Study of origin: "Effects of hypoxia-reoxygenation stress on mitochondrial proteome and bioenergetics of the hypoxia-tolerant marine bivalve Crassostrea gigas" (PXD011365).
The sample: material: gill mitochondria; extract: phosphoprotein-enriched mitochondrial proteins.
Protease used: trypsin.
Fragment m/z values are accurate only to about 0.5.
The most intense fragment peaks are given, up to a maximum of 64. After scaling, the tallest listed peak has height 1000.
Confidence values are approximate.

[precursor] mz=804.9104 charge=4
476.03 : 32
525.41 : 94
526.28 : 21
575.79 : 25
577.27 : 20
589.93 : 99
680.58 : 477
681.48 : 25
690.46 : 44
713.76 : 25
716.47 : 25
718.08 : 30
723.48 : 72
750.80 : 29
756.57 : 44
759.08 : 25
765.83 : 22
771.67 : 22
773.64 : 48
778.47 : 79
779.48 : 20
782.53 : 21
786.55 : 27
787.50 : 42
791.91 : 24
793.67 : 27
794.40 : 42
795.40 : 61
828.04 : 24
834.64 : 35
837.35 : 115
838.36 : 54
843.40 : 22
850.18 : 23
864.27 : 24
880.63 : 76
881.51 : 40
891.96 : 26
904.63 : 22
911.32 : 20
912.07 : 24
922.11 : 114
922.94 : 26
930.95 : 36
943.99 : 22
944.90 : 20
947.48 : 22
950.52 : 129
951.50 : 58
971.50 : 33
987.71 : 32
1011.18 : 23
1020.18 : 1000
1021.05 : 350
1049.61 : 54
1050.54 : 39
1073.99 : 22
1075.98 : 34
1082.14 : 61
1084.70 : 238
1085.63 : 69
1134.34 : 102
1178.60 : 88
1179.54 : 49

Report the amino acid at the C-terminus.
Lysine (K).

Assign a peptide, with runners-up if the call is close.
{"KGYEVLFLVEPVDEYC(+57.02)IQSLPEFEGKK": "very high"}

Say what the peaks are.
947.48 -> y(8) | 922.11 -> y(15)^2 | 1020.18 -> y(17)^2 | 680.58 -> y(17)^3 | 1084.70 -> y(18)^2 | 1134.34 -> y(19)^2 | 577.27 -> b(5) | 690.46 -> b(6) | 837.35 -> b(7) | 950.52 -> b(8) | 1049.61 -> b(9) | 525.41 -> b(9)^2 | 1178.60 -> b(10) | 589.93 -> b(10)^2 | 838.36 -> b(7) isotope | 951.50 -> b(8) isotope | 1050.54 -> b(9) isotope | 1179.54 -> b(10) isotope

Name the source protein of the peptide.
Endoplasmin (CGI_10025730, K1QX26), residues 848 to 874; number of other genes with the same peptide: 2.